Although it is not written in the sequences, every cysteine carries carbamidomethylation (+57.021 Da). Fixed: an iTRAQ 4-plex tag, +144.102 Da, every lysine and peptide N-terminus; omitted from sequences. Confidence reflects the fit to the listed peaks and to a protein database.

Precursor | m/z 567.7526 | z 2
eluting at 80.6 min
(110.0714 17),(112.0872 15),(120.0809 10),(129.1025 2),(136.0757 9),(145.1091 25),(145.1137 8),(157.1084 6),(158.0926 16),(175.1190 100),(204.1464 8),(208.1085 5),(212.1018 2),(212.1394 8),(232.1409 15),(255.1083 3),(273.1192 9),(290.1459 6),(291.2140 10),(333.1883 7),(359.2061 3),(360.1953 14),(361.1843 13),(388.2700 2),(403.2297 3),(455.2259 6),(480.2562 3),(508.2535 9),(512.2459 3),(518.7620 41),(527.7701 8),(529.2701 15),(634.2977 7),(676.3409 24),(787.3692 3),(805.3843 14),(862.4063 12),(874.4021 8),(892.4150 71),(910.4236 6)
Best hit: SEFGS[+79.9663]LDR (firm, 99%)
Modifications: phosphorylation on S5
Elemental formula: C42[13C]3H72N12[15N]O19P
Calculated monoisotopic mass: 1133.4876 Da
Error: +2.7 ppm
Cleavages seen: 6 of 7
Organism: Mus musculus
Precursor neutral mass: 1133.491 Da
Peak identities:
- imm. R-NH3, 112.09
- imm. F, 120.08
- tag ion, 145.11
- y1-H2O, 157.11
- y1-NH3, 158.09
- y1, 175.12
- a1, 204.15
- b1, 232.14
- y2-NH3, 273.12
- y2, 290.15
- a2, 333.19
- b2, 361.18
- y3, 403.23
- a3, 480.26
- b3, 508.25
- parent-H3PO4++, 518.76
- y5-H3PO4, 529.27
- b5-H3PO4, 634.30
- y6-H3PO4, 676.34
- y7-H3PO4, 805.38
- b7-H3PO4, 862.41

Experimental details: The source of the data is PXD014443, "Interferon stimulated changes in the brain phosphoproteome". The biological source of the sample is Mus musculus. Experimental condition: material: primary astrocytes; extract: singly phosphorylated peptides; fraction: 2. Protease for the digest: trypsin. Mass spectrometer: Q Exactive.